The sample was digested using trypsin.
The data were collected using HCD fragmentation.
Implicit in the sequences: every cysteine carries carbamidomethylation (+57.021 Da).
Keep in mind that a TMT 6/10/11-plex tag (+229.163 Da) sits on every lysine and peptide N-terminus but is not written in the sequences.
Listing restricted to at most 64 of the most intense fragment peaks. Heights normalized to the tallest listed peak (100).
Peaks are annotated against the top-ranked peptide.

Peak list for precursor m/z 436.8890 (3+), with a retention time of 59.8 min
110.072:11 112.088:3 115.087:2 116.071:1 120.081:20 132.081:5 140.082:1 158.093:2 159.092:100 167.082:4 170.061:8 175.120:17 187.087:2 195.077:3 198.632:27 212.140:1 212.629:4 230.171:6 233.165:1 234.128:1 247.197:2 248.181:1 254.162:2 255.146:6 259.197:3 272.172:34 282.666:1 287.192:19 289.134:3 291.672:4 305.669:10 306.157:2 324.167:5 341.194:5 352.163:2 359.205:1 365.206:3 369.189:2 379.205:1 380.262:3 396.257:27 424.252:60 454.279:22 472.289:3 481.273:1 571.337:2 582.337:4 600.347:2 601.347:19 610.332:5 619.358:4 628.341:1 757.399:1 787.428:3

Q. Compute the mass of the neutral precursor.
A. Evaluating 3 × (m/z − 1.00728) gives 1307.645 Da.

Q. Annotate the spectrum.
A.
175.120	y1 +R
272.172	y2 +P
287.192	b1 +G
424.252	b2 +H
212.629	b2++
610.332	b3 +W
305.669	b3++
757.399	b4 +F
379.205	b4++
158.093	y1-NH3
254.162	y2-H2O
255.146	y2-NH3
341.194	y3-H3PO4
454.279	y4-H3PO4
601.347	y5-H3PO4
787.428	y6-H3PO4
259.197	a1
396.257	a2
582.337	a3
110.072	immonium H
112.088	immonium R-NH3
120.081	immonium F
159.092	immonium W
230.171	intact tag

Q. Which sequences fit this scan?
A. GHWFLS[+79.9663]PR
Confidence: firm

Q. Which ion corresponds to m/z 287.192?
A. That peak, m/z 287.192, is b1: the first residue (G), charge 1+.

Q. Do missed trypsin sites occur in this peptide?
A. There are none.